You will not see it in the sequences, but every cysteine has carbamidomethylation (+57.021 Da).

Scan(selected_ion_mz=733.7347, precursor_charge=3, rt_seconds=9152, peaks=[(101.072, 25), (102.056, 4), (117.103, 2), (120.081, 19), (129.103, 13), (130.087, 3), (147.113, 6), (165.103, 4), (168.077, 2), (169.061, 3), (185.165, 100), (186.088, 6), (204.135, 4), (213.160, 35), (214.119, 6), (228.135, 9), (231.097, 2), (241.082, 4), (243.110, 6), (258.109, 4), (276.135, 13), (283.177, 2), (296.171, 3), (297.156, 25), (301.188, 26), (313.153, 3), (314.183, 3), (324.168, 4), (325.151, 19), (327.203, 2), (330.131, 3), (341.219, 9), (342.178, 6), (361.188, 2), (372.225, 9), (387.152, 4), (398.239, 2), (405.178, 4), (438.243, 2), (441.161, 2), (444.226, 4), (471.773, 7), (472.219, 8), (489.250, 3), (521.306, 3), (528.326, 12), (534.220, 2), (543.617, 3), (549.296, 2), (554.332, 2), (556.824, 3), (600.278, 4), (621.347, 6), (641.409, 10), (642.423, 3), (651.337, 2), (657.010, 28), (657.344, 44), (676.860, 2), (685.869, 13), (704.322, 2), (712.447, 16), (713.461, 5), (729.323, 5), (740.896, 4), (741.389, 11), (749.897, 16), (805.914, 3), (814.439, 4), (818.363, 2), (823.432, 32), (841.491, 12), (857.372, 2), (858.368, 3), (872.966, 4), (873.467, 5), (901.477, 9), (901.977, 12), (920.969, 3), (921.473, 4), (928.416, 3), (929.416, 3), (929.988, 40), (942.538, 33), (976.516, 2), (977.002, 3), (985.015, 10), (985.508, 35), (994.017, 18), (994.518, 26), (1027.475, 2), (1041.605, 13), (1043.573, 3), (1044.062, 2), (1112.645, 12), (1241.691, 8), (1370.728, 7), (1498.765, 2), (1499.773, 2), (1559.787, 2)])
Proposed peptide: LVQGGVFQEEAVTEALRAPGK
Confidence: near certain, 99%
Chemical formula: C97H159N27O31; Theoretical neutral mass: 2198.1695 Da; Backbone bonds with an ion: 19 of 20; Protein match: 5-oxoprolinase (OPLAH, O14841); Position in protein: 886-906; Observed mass: 2198.182 Da; Stretches of unproven order: L1-V2
Fragment annotation:
101.072  Imm-Q
102.056  Imm-E
120.081  Imm-F
129.103  y1-H2O
130.087  y1-NH3
147.113  y1
185.165  a2
186.088  internal QG
204.135  y2
213.160  b2
214.119  internal GGV
228.135  internal VQ
231.097  internal TE
243.110  internal QGG
258.109  internal QE
276.135  internal FQ
283.177  y3-H2O
301.188  y3
330.131  internal EEA
341.219  b3
342.178  internal VQGG
361.188  internal GGVF
372.225  y4
387.152  internal QEE
398.239  b4
405.178  internal FQE
471.773  y9++
521.306  y10++
528.326  y5
534.220  internal FQEE
554.332  b6
556.824  y11++
621.347  y12++
641.409  y6
676.860  y13-H2O++
685.869  y13++
712.447  y7
740.896  y14-H2O++
741.389  y14-NH3++
749.897  y14++
823.432  y15++
841.491  y8
872.966  y16++
873.467  y16++ isotope
901.477  y17++
901.977  y17++ isotope
921.473  y18-NH3++
929.988  y18++
942.538  y9
985.015  y19-H2O++
985.508  y19-NH3++
994.017  y19++
994.518  y19++ isotope
1041.605  y10
1112.645  y11
1241.691  y12
1370.728  y13

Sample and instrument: Sample organism: Homo sapiens. Sample conditions: method: Q Exactive, LC-MS/MS. Proteins were digested with trypsin. Peptides were fragmented with HCD.